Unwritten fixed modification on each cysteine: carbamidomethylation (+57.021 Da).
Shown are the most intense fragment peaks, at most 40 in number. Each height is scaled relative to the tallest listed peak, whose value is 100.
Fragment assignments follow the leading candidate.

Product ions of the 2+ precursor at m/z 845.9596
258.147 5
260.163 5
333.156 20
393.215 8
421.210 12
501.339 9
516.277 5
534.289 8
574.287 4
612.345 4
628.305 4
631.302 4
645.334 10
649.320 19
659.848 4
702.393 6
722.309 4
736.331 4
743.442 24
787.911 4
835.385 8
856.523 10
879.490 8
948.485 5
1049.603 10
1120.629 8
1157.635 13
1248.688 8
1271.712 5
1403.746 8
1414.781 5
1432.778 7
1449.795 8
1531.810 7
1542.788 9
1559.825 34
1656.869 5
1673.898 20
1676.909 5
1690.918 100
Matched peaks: 260.163 y2+, 501.339 y4+, 743.442 y6+, 856.523 y7+, 1157.635 y9+, 258.147 b3+, 421.210 b4+, 534.289 b5+, 649.320 b6+, 948.485 b8+, 659.848 b11++, 1559.825 b13+, 787.911 y13-NH3++, 516.277 b5-H2O+, 631.302 b6-H2O+, 1542.788 b13-NH3+, 393.215 a4+, 1690.918 precursor+
Putative IDs:
- VSAYIDWINQKLQL (confidence 0.99)
Theoretical neutral mass: 1689.9090 Da
Mass error: -2.6 ppm
Matched intensity: 62%
Source protein: Chymotrypsin-C (CTRC, Q7M3E1)
Organism: Bos taurus
Residues whose order the peaks leave open: V1-A3, N9-Q10

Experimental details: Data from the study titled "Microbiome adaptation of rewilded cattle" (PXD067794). Sample origin: Bos taurus. Recorded for this sample: material: feces; setting: rewilded free-ranging herd, forest and coastal foraging; extract: microbial cell protein, in-gel tryptic digest. Digestion was done with trypsin. The data come from timsTOF Pro.